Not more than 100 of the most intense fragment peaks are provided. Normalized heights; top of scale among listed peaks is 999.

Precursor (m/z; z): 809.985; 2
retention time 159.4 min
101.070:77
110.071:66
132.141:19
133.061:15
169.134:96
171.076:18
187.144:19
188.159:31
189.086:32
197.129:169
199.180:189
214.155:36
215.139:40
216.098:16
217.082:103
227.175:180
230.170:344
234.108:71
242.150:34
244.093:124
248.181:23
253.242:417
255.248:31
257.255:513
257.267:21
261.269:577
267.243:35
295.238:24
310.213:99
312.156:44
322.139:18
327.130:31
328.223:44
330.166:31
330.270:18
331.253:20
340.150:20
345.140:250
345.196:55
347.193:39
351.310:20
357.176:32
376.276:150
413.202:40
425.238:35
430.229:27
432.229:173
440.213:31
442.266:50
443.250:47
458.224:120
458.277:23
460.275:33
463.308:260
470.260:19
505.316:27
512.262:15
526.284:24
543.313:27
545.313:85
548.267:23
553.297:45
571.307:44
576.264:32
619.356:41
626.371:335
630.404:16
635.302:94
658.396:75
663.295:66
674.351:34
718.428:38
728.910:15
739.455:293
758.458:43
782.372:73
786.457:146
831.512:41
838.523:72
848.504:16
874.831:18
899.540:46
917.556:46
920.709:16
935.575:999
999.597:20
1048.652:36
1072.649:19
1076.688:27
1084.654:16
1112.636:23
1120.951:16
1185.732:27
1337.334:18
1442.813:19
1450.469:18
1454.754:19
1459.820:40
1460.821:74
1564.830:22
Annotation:
ion	m/z
y6	935.575
cleaved tag	230.170
y3	626.371
y4	739.455
y2	463.308
internal-TDQ	345.140
a2	199.180
b2	227.175
y1	376.276
internal-LTDQ	458.224
b3-H2O	310.213
imm. Q	101.070
y5	838.523
b4	443.250
b5-H2O	553.297
internal-LTD-H2O	312.156
b5	571.307
b3	328.223
y7	1048.652
b4-H2O	425.238
internal-DQI	357.176
internal-TDQ-H2O	327.130
internal-LTD	330.166
a5	543.313
Sequence: LLTDQIPVLYSK[+229.1629]
Match confidence: 99%
Formula: C73[13C]4H128N15[15N]O21
Backbone bonds with an ion: 10 of 11
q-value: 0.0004
Source protein: glutamine--fructose-6-phosphate transaminase (isomerizing) (MGAL_10B021185, A0A8B6EZL0)
Organism: Mytilus galloprovincialis
Neutral mass: 1617.955 Da

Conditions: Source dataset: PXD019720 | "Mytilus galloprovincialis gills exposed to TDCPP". Sample source (organism): Mytilus galloprovincialis. The sample: run type: fraction series; material: gills; mixed conditions: control, solvent control (acetone) and TDCPP 10 µg/L at 7 and 28 days; extract: high pH reversed-phase peptide fraction; fraction: fraction 5. Enzyme used for proteolysis: trypsin. MS instrument: LTQ Orbitrap Elite.